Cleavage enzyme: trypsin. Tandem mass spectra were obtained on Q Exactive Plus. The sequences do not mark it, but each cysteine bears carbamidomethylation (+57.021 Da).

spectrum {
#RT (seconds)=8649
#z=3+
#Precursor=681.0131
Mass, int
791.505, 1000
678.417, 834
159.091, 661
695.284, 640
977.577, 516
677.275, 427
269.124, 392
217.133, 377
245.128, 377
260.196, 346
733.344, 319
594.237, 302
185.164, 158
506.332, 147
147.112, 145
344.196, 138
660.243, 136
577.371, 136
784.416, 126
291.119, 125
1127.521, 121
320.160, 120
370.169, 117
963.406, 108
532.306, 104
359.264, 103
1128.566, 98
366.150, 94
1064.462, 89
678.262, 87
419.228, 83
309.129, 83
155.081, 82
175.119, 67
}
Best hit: GNHGGGNTPGNTWLTAFVLK (very strong)
PTMs: none | Chemical formula: C91H137N27O27 | Measured neutral mass: 2040.017 Da | Peptide ends: one end was not made by the enzyme | Stretches of unproven order: G1-H3, G5-N7, P9-N11
Peak annotations:
147.112	y1
155.081	int. PG
159.091	immonium W
260.196	y2
269.124	int. PGN
291.119	b3-H2O
309.129	b3
320.160	int. TAF
359.264	y3
366.150	b4
370.169	int. GNTP
419.228	int. TAFV
506.332	y4
577.371	y5
594.237	b7
677.275	b8-H2O
678.262	b8-NH3
678.417	y6
695.284	b8
791.505	y7
963.406	b11
977.577	y8
1064.462	b12